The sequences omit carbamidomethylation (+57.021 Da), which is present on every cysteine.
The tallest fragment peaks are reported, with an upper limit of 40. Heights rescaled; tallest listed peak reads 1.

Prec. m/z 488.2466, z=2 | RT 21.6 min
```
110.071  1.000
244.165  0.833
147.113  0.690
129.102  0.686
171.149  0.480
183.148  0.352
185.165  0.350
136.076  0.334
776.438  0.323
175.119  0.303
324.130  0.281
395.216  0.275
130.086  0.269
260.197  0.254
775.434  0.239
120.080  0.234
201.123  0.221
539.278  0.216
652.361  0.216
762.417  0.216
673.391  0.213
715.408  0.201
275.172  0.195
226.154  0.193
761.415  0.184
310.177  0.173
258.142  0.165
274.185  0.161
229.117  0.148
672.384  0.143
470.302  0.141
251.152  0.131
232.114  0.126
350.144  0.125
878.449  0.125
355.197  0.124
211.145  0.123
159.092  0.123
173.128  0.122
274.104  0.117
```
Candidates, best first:
1. DAHLTQYK, probability 0.99
Calculated monoisotopic mass: 974.4821 Da | Matched intensity: 38% | Backbone bonds with an ion: 5 of 7 | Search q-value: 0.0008 | Measured neutral mass: 974.479 Da | Peptide ends: one end was not made by the enzyme
What each peak is: 110.071: imm H; 147.113: y1+; 129.102: y1-H2O+; 136.076: imm Y; 324.130: b3+; 395.216: y6++; 130.086: y1-NH3+; 539.278: y4+; 652.361: y5+; 310.177: y2+

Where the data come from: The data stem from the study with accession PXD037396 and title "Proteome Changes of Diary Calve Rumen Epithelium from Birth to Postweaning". Organism(s): Bos taurus. Experimental condition: strain: Holstein; material: rumen epithelium. enzyme=trypsin. Fragmentation by HCD; spectra measured on Q Exactive HF.